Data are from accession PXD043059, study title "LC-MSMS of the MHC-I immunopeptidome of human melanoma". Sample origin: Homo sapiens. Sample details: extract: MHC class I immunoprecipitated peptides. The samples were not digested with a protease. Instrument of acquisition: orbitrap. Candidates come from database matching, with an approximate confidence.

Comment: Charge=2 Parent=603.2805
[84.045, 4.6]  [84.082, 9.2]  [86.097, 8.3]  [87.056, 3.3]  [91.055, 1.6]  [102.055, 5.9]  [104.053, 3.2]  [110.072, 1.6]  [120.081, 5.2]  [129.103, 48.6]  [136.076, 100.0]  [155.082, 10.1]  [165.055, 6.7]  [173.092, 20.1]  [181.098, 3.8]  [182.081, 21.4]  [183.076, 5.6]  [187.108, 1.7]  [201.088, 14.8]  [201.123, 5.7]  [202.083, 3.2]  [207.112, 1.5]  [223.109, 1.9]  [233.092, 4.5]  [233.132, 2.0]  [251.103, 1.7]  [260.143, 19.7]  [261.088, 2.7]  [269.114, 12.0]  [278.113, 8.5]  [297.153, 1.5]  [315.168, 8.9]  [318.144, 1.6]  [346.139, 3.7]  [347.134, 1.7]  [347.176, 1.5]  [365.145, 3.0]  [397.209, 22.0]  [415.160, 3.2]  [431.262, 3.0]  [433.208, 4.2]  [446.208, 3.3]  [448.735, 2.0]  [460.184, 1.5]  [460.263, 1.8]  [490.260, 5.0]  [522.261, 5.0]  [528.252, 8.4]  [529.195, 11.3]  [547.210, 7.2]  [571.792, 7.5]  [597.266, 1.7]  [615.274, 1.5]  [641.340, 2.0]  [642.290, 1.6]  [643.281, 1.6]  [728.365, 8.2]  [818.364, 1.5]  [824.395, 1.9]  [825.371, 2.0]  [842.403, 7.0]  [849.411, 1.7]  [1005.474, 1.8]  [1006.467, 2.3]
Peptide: EAYNSLMKSY (99%)
PTMs: none | Elemental formula: C53H80N12O18S | Monoisotopic mass: 1204.5434 Da | Mass error: +2.5 ppm | Share of listed intensity explained: 69% | Species: Homo sapiens | Observed mass: 1204.546 Da | Stretches of unproven order: E1-A2
Marked peaks:
84.045	immonium E-H2O
84.082	immonium K-NH3
86.097	immonium L/I
87.056	immonium N
102.055	a1
104.053	immonium M
136.076	immonium Y
173.092	a2
182.081	y1
183.076	b2-H2O
201.088	b2
201.123	int SL
202.083	int NS
251.103	y2-H2O
260.143	int MK
269.114	y2
278.113	int YN
315.168	int NSL
346.139	b3-H2O
347.134	int YNS-H2O
347.176	int MKS
365.145	int YNS
397.209	y3
446.208	int NSLM
460.184	b4-H2O
460.263	int SLMK
528.252	y4
547.210	b5-H2O
641.340	y5
728.365	y6
824.395	y7-H2O
842.403	y7
1005.474	y8
1006.467	b9-H2O